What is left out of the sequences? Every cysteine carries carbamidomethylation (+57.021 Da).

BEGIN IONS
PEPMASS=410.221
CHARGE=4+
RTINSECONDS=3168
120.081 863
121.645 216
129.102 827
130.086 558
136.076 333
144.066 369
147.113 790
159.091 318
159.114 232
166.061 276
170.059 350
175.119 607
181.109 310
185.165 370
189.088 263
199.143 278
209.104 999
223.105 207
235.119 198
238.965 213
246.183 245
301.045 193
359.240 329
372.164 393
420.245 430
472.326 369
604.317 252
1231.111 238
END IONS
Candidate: AHYPDAHITLVSSVK
Conf.: highly likely
Molecular formula: C74H116N20O22; Matched intensity: 44%; Backbone bonds with an ion: 5 of 14; Source protein: Lipopolysaccharide core biosynthesis glycosyl transferase (PMI3172, B4F128); Position in protein: 61-75
Ions assigned:
* 209.104 = b2
* 129.102 = y1-H2O
* 147.113 = y1
* 130.086 = y1-NH3
* 420.245 = y4
* 372.164 = b3
* 136.076 = Y immonium
* 181.109 = a2
* 246.183 = y2

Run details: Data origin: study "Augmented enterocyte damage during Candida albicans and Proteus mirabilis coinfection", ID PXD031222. Organisms in this study: Candida albicans and Proteus mirabilis HI4320. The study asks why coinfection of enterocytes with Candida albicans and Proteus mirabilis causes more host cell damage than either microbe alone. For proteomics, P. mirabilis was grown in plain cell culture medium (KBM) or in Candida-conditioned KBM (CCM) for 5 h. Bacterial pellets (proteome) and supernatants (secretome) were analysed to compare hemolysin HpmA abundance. Sample details: strain: HI4320; medium: KBM cell culture medium; treatment: none (unconditioned medium); time: 5 h. Proteins were cut into peptides with trypsin. Recorded on Q Exactive HF.